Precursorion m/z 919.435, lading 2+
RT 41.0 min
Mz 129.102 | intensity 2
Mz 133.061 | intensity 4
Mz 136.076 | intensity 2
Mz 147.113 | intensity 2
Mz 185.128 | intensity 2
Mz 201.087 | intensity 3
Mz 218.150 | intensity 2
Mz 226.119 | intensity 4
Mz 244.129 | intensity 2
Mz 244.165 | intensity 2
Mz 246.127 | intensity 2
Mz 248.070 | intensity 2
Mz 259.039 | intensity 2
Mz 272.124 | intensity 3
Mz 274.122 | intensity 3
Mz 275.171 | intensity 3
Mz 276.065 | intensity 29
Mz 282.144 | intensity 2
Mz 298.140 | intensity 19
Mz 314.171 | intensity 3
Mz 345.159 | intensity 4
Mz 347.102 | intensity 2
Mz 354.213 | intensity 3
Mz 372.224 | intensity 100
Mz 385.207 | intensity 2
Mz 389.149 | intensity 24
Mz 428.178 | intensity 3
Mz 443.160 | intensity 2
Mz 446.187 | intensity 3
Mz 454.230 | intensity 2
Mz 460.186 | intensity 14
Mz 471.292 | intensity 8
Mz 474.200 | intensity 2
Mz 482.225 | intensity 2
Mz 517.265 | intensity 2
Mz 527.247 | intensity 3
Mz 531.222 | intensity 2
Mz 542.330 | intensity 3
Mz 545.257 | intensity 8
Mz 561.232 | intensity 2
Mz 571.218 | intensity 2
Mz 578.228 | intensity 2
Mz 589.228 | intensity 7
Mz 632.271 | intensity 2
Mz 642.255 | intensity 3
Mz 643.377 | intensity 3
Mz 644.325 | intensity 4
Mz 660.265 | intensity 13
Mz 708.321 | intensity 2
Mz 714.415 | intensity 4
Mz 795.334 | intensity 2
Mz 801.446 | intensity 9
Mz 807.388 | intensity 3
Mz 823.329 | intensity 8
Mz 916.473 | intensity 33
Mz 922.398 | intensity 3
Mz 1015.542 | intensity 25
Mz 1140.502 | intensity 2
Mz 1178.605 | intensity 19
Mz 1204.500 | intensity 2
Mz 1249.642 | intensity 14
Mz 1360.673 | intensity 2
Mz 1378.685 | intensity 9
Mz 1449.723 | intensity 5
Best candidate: DC[Carbamidomethyl]LAEAYVN[Deamidated]SATAVPGAK
Posterior probability: 0.99
Molecular formula: C78H124N20O29S
Matched intensity: 85%
Cleavages seen: 16 of 17
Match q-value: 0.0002
Residues whose order the peaks leave open: D1-C2
What each peak is: {"y1": 147.11, "y2": 218.15, "y3": 275.17, "y4": 372.22, "y5": 471.29, "y6": 542.33, "y7": 643.38, "y8": 714.42, "y9": 801.45, "y10": 916.47, "y11": 1015.54, "y12": 1178.61, "y13": 1249.64, "y14": 1378.69, "y15": 1449.72, "b2": 276.07, "b3": 389.15, "b4": 460.19, "b5": 589.23, "b6": 660.27, "b7": 823.33, "b8": 922.40, "y1-H2O": 129.10, "y4-H2O": 354.21, "y14-H2O": 1360.67, "b5-H2O": 571.22, "b6-H2O": 642.26, "a2": 248.07, "a5": 561.23, "a6": 632.27, "a7": 795.33, "internal LA": 185.13, "internal AE": 201.09, "internal PGA": 226.12, "internal ATA": 244.13, "internal C[Carbamidomethyl]L-CO": 246.13, "internal AEA": 272.12, "internal C[Carbamidomethyl]L": 274.12, "internal LAE": 314.17, "internal C[Carbamidomethyl]LA": 345.16, "internal LAEA": 385.21, "internal C[Carbamidomethyl]LAE": 474.20, "immonium Y": 136.08}

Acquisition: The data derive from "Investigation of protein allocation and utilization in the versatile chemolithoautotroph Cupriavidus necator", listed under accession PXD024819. Taxonomy: Cupriavidus necator H16. Conditions of this sample: strain: H16 (DSM 428); genome: GCA_000009285.2; material: whole cells; setting: chemostat steady state; medium: minimal medium, ammonium limitation (fructose carbon source); dilution rate: 0.20 per hour. Digest: trypsin. Spectra from Q Exactive HF, fragmentation method HCD.